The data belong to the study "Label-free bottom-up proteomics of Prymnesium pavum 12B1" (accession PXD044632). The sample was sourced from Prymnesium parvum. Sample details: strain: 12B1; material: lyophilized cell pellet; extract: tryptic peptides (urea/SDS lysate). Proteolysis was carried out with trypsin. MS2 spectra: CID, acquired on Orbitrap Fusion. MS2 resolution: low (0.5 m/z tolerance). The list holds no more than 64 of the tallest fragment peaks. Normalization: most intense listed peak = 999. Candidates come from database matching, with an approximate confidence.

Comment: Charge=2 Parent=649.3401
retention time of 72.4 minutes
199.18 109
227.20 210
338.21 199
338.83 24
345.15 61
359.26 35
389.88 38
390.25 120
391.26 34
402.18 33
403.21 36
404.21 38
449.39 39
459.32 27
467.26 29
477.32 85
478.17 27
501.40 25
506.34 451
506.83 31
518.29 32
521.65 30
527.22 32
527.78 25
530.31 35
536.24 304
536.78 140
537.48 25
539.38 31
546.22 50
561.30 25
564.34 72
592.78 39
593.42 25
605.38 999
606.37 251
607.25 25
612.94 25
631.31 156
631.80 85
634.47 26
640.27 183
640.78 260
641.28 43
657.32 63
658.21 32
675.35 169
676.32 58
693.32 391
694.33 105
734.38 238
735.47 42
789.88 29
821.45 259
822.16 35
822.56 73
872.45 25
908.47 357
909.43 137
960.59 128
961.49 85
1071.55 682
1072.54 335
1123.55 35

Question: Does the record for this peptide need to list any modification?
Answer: No modifications to list.

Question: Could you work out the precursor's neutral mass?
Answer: 1296.666 Da, the result of (m/z minus 1.00728) times 2.

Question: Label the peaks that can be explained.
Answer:
ion	m/z
y2+ +YR	338.21
y5+ +PGI	605.38
y6+ +E	734.38
y7+ +S	821.45
y8+ +S	908.47
y9+ +Y	1071.55
y9++	536.24
y10++ +L	592.78
b2+ +LL	227.20
b3+ +Y	390.25
b4+ +S	477.32
b5+ +S	564.34
b6+ +E	693.32
b9+ +PGI	960.59
b10+ +Y	1123.55
b4-H2O+	459.32
b5-H2O+	546.22
b6-H2O+	675.35
a2+	199.18
a4+	449.39
precursor-H2O++	640.27
b3+ 13C	391.26
b4+ 13C	478.17
y5+ 13C	606.37
b6-H2O+ 13C	676.32
b6+ 13C	694.33
y6+ 13C	735.47
y8+ 13C	909.43
b9+ 13C	961.49
y9+ 13C	1072.54

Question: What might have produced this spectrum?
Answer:
1. LLYSSEPGIYR [99%]

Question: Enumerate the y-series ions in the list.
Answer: y2, y5, y6, y7, y8, y9 and y10.